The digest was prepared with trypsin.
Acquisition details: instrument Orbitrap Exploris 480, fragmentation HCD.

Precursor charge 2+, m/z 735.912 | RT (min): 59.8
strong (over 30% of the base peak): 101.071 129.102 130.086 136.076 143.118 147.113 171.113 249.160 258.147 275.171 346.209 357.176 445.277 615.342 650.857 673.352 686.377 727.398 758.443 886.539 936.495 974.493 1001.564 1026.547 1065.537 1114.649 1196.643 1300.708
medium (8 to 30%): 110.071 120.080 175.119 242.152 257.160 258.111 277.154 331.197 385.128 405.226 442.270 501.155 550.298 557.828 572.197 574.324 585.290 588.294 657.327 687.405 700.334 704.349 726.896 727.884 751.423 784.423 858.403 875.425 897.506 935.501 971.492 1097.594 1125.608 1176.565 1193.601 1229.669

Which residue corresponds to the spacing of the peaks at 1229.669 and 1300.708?
The spacing of 71.039 matches alanine (A), whose residue mass is 71.037.

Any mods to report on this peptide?
No reportable modification.

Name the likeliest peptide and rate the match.
VAADIDKALEVAQK
Conf.: 0.99
Competing matches: none in contention

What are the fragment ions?
ion	m/z
y12(2+)	650.857
y1-H2O	129.102
y1	147.113
b2	171.113
y9	1001.564
y13(2+)	686.377
b4	357.176
immonium Q	101.071
y3	346.209
b10	1026.547
y7	758.443
a2	143.118
parent-NH3(2+)	727.398
y2	275.171
y2-NH3	258.147
y12	1300.708
y8	886.539
y10	1114.649
y1-NH3	130.086
y4	445.277
y11(2+)	615.342
b12	1196.643
y6	687.405
b11	1125.608
internal AAD	258.111
y2-H2O	257.160
b8	784.423
y11	1229.669
y10(2+)	557.828
b3	242.152
y5	574.324
internal KALE	442.270
b9	897.506
b6	585.290

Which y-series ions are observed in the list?
y1, y2, y3, y4, y5, y6, y7, y8, y9, y10, y11, y12 and y13.

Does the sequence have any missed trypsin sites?
Missed cleavage count: 1; located after K7.

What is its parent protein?
Tetratricopeptide repeat protein (DW712_22450, A0A414KZF4, Bacteroides intestinalis), residues 287 to 300; it is shared, with other genes numbering 2.